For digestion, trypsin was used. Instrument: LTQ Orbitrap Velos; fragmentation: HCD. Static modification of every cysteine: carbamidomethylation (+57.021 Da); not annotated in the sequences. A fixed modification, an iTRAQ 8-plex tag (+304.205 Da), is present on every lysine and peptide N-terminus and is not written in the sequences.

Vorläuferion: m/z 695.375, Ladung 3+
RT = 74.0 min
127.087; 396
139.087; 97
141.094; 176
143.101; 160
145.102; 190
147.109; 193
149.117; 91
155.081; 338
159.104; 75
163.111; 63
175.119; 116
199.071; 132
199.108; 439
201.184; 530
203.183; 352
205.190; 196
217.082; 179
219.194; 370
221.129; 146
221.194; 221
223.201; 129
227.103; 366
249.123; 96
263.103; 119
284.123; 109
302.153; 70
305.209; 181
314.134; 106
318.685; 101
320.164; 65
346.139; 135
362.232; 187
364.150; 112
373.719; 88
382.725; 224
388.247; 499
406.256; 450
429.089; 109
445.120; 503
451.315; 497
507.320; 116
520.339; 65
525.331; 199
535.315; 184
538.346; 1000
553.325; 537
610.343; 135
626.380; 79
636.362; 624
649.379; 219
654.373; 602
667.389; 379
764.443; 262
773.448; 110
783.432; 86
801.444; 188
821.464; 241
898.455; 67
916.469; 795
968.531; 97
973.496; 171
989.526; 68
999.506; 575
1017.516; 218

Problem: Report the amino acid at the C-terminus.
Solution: Lysine (K).

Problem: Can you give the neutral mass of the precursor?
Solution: 2083.103 Da, calculated as (m/z − 1.00728) × 3.

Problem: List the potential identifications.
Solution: TFTFDTVFGPESK, 0.99

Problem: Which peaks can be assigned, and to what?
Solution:
mz,ion
127.087,int GP-CO
155.081,int GP
199.071,int DT-H2O
199.108,int PE-CO
217.082,int DT
221.129,int FT-CO
227.103,int PE
249.123,int FT
263.103,int FD
284.123,int GPE
302.153,int FGP
305.209,intact tag
314.134,int PES
346.139,int TFD-H2O
364.150,int TFD
373.719,y4-H2O 2+
382.725,y4 2+
406.256,b1
451.315,y1
520.339,y2-H2O
525.331,a2
535.315,b2-H2O
538.346,y2
553.325,b2
626.380,a3
636.362,b3-H2O
649.379,y3-H2O
654.373,b3
667.389,y3
764.443,y4
773.448,a4
783.432,b4-H2O
801.444,b4
821.464,y5
898.455,b5-H2O
916.469,b5
968.531,y6
989.526,a6
999.506,b6-H2O
1017.516,b6